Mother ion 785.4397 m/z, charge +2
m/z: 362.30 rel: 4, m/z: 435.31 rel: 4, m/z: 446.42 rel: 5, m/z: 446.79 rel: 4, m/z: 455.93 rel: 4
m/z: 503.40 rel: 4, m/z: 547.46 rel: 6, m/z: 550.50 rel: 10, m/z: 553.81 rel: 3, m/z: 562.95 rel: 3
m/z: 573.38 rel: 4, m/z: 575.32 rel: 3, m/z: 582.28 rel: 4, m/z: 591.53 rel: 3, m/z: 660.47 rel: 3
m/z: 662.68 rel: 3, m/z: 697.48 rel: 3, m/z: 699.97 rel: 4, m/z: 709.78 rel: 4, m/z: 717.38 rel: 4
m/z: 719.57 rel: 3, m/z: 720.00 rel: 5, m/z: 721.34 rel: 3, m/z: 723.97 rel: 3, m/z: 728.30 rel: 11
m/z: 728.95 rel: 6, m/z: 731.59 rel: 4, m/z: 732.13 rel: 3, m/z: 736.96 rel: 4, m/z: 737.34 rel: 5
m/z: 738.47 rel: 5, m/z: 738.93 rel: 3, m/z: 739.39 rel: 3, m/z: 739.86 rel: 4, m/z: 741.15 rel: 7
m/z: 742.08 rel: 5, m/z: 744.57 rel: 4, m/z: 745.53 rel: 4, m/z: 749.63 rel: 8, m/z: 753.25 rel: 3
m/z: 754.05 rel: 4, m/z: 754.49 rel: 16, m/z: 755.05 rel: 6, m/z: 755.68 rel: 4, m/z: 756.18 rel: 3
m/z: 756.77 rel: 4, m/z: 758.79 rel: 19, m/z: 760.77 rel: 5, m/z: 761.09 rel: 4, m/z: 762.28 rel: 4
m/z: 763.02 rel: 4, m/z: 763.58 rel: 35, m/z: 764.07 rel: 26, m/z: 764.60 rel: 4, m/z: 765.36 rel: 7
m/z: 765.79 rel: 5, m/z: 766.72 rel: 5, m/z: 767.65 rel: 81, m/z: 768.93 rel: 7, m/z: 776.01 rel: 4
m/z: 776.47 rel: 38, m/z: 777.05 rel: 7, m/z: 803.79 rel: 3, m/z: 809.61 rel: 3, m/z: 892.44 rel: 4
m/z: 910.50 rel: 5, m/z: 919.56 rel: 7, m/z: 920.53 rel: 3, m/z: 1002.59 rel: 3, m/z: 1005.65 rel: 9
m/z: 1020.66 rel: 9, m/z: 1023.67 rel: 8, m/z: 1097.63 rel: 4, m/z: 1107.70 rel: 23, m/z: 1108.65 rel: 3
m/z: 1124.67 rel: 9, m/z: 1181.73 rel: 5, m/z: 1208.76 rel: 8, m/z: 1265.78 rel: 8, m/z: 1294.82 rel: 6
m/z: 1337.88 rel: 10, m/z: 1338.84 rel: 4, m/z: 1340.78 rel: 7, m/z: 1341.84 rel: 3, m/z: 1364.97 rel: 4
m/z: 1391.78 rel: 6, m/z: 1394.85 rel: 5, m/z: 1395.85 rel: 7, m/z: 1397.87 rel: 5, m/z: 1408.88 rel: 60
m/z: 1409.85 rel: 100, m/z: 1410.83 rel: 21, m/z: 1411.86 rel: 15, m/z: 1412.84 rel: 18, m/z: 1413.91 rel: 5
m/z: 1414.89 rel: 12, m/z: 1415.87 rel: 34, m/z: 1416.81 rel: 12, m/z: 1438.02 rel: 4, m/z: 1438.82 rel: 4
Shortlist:
1) [TMTpro]-GTSTSATLTGLTR, 0.99
Chemical formula: C59[13C]7H117N17[15N]2O24; Precursor mass error: -2.9 ppm; Intensity explained: 19%; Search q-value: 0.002; Taxon: Homo sapiens; Measured neutral mass: 1568.865 Da; Residues whose order the peaks leave open: S5-A6
Ion assignments: 776.47 = parent-H2O++; 1107.70 = y11; 550.50 = b3; 1124.67 = b9; 1020.66 = y10; 1005.65 = b8-H2O; 1023.67 = b8; 1208.76 = y12; 1395.85 = b12; 919.56 = y9; 547.46 = y5; 1294.82 = b11; 1181.73 = b10; 446.42 = y4; 910.50 = b7; 362.30 = b1; 435.31 = a2; 809.61 = b6; 660.47 = y6; 920.53 = y9 isotope; 1108.65 = y11 isotope

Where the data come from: Organism of origin: Homo sapiens. OOPS (AGPC phase partition) interfaces and inputs solubilised in RapiGest, reduced, alkylated, trypsin digested, TMTpro labelled, high-pH reverse-phase fractionated; nano-LC C18 on Orbitrap Eclipse, DDA with TMT MS2/MS3. Experimental condition: material: cultured cells; extract: OOPS interface (RNA-bound proteins); mixed conditions: mesothelioma patient-derived cell lines 7T, 8T, 13T and healthy primary control cells. The protease here was trypsin. Peptide fragmentation: CID. The fragment scans are low resolution (about ±0.5 m/z).